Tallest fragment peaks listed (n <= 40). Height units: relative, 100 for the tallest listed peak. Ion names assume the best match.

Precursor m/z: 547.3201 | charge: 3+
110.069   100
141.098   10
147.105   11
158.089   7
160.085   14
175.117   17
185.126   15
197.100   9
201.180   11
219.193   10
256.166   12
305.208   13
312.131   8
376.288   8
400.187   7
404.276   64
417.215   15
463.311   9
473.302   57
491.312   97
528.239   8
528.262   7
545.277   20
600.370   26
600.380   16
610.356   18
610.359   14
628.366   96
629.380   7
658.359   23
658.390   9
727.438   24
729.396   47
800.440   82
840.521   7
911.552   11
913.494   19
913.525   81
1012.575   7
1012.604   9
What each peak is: 110.07 is imm. H; 175.12 is y(1); 185.13 is internal LA; 256.17 is internal LAA; 376.29 is a(1); 400.19 is y(4)-NH3; 404.28 is b(1); 417.22 is y(4); 463.31 is a(2); 473.30 is b(2)-H2O; 491.31 is b(2); 528.26 is y(5)-NH3; 545.28 is y(5); 600.38 is a(3); 610.36 is b(3)-H2O; 628.37 is b(3); 658.36 is y(6); 727.44 is b(4); 729.40 is y(7); 800.44 is y(8); 840.52 is b(5); 911.55 is b(6); 913.53 is y(9); 1012.60 is y(10)
Likeliest peptide: [iTRAQ8plex]-VSHVLAALQAGNR
Confidence in the match: 99%
Modified residues: an iTRAQ 8-plex tag on the N-terminus
Chemical formula: C64[13C]7H122N23[15N]O20
Theoretical neutral mass: 1638.9472 Da
Precursor mass error: -5.3 ppm
Bond coverage: 10 of 12
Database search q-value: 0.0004
Species: Mus musculus
Precursor neutral mass: 1638.938 Da

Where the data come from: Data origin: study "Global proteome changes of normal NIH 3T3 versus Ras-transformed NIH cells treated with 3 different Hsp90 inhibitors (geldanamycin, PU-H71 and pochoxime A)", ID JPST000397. Source species: Mus musculus. Recorded for this sample: material: cultured fibroblast cells; time: 24 h treatment; medium: DMEM with 10% fetal bovine serum; mixed in run: normal NIH-3T3 and Ras-transformed NIH-3T3 cells treated with vehicle (DMSO), geldanamycin, PU-H71 or pochoxime A. Digestion enzyme: trypsin. For these measurements the instrument was TripleTOF 5600.